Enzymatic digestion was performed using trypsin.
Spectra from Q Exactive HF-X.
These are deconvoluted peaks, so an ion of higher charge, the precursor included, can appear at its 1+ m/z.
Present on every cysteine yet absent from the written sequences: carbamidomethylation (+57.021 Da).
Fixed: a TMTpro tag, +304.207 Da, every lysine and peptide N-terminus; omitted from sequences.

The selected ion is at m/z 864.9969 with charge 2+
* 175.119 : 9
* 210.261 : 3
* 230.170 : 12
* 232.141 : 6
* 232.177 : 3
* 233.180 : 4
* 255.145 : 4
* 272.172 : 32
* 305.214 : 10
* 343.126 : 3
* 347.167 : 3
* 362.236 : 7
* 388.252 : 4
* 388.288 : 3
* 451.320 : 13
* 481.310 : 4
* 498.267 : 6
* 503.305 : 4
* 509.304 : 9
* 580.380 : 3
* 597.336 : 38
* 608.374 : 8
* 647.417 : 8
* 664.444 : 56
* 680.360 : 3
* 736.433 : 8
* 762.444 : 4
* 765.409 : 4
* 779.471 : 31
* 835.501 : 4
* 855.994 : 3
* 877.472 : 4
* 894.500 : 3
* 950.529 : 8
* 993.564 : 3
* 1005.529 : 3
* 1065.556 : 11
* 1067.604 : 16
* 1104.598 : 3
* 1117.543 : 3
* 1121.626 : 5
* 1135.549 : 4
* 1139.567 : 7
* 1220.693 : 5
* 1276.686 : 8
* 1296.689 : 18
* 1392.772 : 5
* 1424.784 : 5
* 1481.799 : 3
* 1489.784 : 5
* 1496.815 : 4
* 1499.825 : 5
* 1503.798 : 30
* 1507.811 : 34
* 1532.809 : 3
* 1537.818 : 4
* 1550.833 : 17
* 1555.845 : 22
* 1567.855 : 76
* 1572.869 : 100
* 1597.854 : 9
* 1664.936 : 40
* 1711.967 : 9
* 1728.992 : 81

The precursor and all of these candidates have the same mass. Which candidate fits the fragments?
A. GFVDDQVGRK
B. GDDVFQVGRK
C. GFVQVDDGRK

GFVQVDDGRK, labeled C.

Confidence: high
Peak annotations: 305.214 (tag ion) | 362.236 (b1) | 451.320 (y1) | 481.310 (a2) | 509.304 (b2) | 580.380 (a3) | 608.374 (b3) | 647.417 (y3-NH3) | 664.444 (y3) | 736.433 (b4) | 762.444 (y4-NH3) | 779.471 (y4) | 835.501 (b5) | 855.994 (prec-H2O^2) | 877.472 (y5-NH3) | 894.500 (y5) | 950.529 (b6) | 993.564 (y6) | 1065.556 (b7) | 1104.598 (y7-NH3) | 1121.626 (y7) | 1220.693 (y8) | 1728.992 (prec)